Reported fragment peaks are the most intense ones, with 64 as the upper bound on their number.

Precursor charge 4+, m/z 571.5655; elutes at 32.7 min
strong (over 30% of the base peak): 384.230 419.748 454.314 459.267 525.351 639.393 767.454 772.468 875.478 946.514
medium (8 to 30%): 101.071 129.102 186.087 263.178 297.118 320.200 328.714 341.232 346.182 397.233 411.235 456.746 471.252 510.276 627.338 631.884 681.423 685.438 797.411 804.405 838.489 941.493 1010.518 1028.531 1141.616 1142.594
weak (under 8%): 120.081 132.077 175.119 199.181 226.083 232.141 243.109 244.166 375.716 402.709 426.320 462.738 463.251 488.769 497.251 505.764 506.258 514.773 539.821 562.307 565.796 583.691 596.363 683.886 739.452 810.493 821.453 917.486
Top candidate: ERYLNQILPEAFAAVKHGAR
Conf.: high
Elemental formula: C103H163N31O28
Error: +2.0 ppm
Backbone bonds with an ion: 5 of 19
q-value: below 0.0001
Source protein: Protein translocase subunit SecA (secA, B2UPV6)
Position in protein: 126-145
Peak labels:
ion	m/z
y1	175.119
y12^2+	627.338
y13^2+	683.886
b4	562.307
b6	804.405
b6^2+	402.709
b7	917.486
Imm-Q	101.071
Imm-F	120.081
Further peaks fit a co-eluting peptide: RALLANQACSLILNGR, charge 3, m/z 571.66; its peaks: y2 232.141, b3 341.232, y3 346.182, b4 454.314, y4 459.267, b5 525.351, b6 639.393, y6 685.438, b7 767.454, y7 772.468, b8 838.489, y8 875.478, y9 946.514, b10 1028.531, b11 1141.616

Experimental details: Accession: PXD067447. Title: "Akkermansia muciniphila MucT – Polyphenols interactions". Sample origin: Akkermansia muciniphila ATCC BAA-835. Sample details: strain: MucT (ATCC BAA-835); material: cells; medium: basal medium; treatment: vehicle control; time: 21 h. The proteins underwent trypsin digestion. These are HCD spectra acquired on Orbitrap Exploris 480.